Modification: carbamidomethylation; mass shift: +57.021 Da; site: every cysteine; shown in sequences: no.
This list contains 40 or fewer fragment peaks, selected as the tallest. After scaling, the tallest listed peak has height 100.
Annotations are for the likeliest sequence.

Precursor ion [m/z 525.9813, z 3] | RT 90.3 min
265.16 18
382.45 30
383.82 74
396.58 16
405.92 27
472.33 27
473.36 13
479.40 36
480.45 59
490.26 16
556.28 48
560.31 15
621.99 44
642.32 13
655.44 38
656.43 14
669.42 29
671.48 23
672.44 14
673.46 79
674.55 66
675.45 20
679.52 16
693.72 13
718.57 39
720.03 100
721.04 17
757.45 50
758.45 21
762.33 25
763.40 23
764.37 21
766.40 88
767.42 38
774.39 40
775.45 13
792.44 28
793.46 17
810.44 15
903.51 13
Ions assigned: 556.28 y5, 669.42 y6, 766.40 y7, 383.82 y7++, 903.51 y8, 621.99 y11++, 671.48 y12++, 720.03 y13++, 480.45 y13+++, 560.31 b5, 673.46 b6, 810.44 b7, 405.92 b7++, 655.44 b6-H2O, 656.43 b6-H2O isotope, 767.42 y7 isotope
Candidates:
1. HPVLLLHPLGGWTK[Label:13C(6)15N(2)] 99%
Modifications: a heavy SILAC label on K14 | Theoretical neutral mass: 1574.9177 Da | Mass error: +2.8 ppm | Share of listed intensity explained: 54% | Bond coverage: 8 of 13 | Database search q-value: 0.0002 | From protein: Bifunctional 3'-phosphoadenosine 5'-phosphosulfate synthase 2 (PAPSS2, O95340) | Location: 436-449 | Species: Homo sapiens

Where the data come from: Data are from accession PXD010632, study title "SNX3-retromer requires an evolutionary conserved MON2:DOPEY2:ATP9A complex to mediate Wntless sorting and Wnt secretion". The sample derives from Homo sapiens. Recorded for this sample: strain: RPE-1; material: cell lysate; extract: GFP nanotrap immunoprecipitation; silac channels: GFP (light), GFP-SNX3 (medium), GFP-SNX12 (heavy). Digestion was done with trypsin. Spectra were acquired by CID fragmentation; the instrument was LTQ Orbitrap Velos. Fragments were measured at unit resolution, so match them within 0.5 m/z.